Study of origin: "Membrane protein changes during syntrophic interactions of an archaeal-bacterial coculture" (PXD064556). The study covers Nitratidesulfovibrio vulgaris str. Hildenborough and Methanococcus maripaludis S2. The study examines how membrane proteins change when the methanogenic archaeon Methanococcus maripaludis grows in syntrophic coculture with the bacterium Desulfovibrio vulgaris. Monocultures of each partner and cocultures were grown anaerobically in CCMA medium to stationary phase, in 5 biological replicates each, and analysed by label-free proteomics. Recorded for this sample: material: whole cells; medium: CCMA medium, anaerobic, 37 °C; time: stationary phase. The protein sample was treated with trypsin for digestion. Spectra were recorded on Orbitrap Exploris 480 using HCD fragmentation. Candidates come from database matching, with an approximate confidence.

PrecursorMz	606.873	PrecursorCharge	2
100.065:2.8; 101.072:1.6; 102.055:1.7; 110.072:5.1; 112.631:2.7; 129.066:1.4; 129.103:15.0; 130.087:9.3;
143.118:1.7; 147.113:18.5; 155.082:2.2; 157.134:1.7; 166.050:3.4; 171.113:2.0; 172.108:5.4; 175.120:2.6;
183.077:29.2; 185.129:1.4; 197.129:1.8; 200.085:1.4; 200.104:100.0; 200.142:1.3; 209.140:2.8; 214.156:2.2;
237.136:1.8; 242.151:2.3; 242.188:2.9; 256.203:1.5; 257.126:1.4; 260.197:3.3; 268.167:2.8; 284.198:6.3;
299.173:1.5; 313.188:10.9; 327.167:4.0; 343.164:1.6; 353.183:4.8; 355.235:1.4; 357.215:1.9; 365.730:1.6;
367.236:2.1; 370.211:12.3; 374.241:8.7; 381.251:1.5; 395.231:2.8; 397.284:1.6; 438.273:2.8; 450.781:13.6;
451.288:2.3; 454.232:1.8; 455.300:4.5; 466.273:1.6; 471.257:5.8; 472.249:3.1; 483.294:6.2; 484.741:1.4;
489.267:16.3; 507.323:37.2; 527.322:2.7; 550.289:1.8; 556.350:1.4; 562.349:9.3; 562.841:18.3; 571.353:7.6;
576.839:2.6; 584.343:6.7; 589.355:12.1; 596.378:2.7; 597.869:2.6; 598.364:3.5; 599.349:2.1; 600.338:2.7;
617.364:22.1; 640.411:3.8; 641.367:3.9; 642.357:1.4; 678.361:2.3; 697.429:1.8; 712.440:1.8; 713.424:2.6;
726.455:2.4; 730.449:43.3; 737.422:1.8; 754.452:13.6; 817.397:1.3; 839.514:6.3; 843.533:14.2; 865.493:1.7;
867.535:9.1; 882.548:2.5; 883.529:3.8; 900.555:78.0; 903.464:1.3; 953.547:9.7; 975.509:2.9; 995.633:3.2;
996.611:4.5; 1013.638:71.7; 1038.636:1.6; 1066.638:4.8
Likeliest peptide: AQLGILKDNIK, confident, 99%
Modified residues: none
Cleavages seen: 10 of 10
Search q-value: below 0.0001
Protein match: ATP synthase subunit delta (atpH, Q72E01)
Position in protein: 170-180
Precursor neutral mass: 1211.731 Da
Assignments:
ion	m/z
y1 +K	147.113
y2 +I	260.197
y3 +N	374.241
y4 +D	489.267
y5 +K	617.364
y6 +L	730.449
y6^2	365.730
y7 +I	843.533
y8 +G	900.555
y8^2	450.781
y9 +L	1013.638
y9^2	507.323
y10^2 +Q	571.353
b2 +AQ	200.104
b3 +L	313.188
b4 +G	370.211
b5 +I	483.294
b6 +L	596.378
b9 +KDN	953.547
b10 +I	1066.638
y1-18	129.103
y1-17	130.087
y2-18	242.188
y3-17	357.215
y4-18	471.257
y5-18	599.349
y5-17	600.338
y6-18	712.440
y6-17	713.424
y8-18	882.548
y8-17	883.529
y9-18	995.633
y9-17	996.611
y10-18^2	562.349
y10-17^2	562.841
b2-17	183.077
b4-17	353.183
a2	172.108
a5	455.300
a10	1038.636
p-18^2	597.869
p-17^2	598.364
int. LG-28	143.118
int. LG	171.113
int. QL-28	214.156
int. QL	242.151
int. LGI	284.198
int. QLG	299.173
int. DNI	343.164
int. LGIL	397.284
immonium Q	101.072